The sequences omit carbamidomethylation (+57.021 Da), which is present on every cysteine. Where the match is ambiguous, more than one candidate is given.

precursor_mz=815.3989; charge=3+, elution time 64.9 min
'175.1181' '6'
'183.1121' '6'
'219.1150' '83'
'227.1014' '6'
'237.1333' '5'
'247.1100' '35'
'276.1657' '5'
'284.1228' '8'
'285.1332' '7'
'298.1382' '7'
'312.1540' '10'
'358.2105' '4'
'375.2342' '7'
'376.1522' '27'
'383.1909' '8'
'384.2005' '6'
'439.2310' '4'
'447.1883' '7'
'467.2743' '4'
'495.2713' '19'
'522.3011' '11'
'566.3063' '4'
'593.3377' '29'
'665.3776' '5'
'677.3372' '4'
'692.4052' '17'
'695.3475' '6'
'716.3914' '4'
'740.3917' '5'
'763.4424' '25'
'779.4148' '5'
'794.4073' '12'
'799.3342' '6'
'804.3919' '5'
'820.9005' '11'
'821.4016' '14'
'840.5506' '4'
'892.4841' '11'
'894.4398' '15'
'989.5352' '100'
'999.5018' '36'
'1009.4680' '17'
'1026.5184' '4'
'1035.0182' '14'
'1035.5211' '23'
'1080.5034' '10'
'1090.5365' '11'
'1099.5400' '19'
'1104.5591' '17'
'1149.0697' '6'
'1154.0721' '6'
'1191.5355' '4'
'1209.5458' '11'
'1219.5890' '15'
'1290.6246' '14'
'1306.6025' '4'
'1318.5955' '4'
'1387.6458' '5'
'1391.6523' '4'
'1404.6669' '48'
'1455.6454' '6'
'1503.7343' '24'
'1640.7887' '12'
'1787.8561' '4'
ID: M[+15.9949]VQ[+0.9840]APIFHVNADDPEAVAFVTR
Estimated confidence: 0.99
Monoisotopic mass: 2443.1842 Da | Backbone bonds with an ion: 20 of 21 | Order taken from the database: P5-I6
Labelled peaks: 989.5352 [y9], 219.1150 [a2], 1404.6669 [y13], 999.5018 [y18^2], 247.1100 [b2], 593.3377 [y5], 376.1522 [b3], 763.4424 [y7], 1503.7343 [y14], 1035.5211 [y19^2 M+1], 495.2713 [y9^2], 1099.5400 [y20^2], 1104.5591 [y10], 692.4052 [y6], 1219.5890 [y11], 894.4398 [y16^2], 821.4016 [y15^2 M+1], 1035.0182 [y19^2], 1290.6246 [y12], 1640.7887 [y15], 1090.5365 [y20-H2O^2], 522.3011 [y4], 892.4841 [y8], 820.9005 [y15^2], 312.1540 [b3-CH4SO], 383.1909 [b4-CH4SO], 285.1332 [internal FH], 298.1382 [internal Q[+0.9840]AP], 375.2342 [y3], 447.1883 [b4], 1455.6454 [b13], 384.2005 [internal FHV], 175.1181 [y1], 183.1121 [b2-CH4SO], 227.1014 [internal PE], 1149.0697 [y21^2], 237.1333 [internal HV], 740.3917 [b7-CH4SO], 1387.6458 [y13-NH3], 276.1657 [y2], 804.3919 [b7], 1391.6523 [b13-CH4SO], 1787.8561 [y16], 358.2105 [y3-NH3]

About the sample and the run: The protein sample was treated with trypsin for digestion. Instrument: Orbitrap Fusion Lumos; fragmentation: HCD.